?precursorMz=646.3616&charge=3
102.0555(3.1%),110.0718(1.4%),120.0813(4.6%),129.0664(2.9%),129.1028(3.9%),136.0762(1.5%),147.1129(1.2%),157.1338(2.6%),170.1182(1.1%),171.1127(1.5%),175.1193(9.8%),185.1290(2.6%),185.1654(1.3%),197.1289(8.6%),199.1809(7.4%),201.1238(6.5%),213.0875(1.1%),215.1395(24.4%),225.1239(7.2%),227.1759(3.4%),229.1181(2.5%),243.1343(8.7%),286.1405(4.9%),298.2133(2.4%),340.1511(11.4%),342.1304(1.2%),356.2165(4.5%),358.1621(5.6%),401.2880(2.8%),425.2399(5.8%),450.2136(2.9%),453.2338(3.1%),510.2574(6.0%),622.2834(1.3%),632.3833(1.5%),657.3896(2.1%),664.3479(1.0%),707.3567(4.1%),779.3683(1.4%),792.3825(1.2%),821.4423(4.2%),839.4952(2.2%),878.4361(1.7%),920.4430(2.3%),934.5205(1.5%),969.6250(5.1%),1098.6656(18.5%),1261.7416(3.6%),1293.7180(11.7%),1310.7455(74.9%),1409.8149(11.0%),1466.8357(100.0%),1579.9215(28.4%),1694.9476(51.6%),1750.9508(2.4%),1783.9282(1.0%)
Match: EIDIGVPDEIGRLEILR
Reliability: 99%
Molecular formula: C85H145N23O28; Precursor mass error: +0.0 ppm; Matched intensity: 87%; Protein's organism: Trypanosoma brucei; Observed mass: 1936.063 Da
Peak annotations: 102.0555 a1, 171.1127 internal-IG, 175.1193 y1, 197.1289 internal-VP, 199.1809 internal-IL-28, 201.1238 internal-ID-28, 213.0875 internal-PD, 215.1395 a2, 225.1239 b2-18, 227.1759 internal-IL, 229.1181 internal-ID, 243.1343 b2, 286.1405 internal-DIG, 340.1511 b3-18, 342.1304 internal-PDE, 356.2165 internal-LEI, 358.1621 b3, 401.2880 y3, 453.2338 b4-18, 510.2574 b5-18, 969.6250 y8, 1098.6656 y9, 1293.7180 y11-17, 1310.7455 y11, 1409.8149 y12, 1466.8357 y13, 1579.9215 y14, 1694.9476 y15

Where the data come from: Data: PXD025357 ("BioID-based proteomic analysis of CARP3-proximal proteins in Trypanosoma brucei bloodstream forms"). The biological material was derived from Trypanosoma brucei. Conditions of this sample: material: cells; time: bloodstream form. Digestion: trypsin. Measurements were performed with Q Exactive as the instrument. Multiply charged fragments may be listed at their singly charged m/z, since the data were charge-deconvoluted.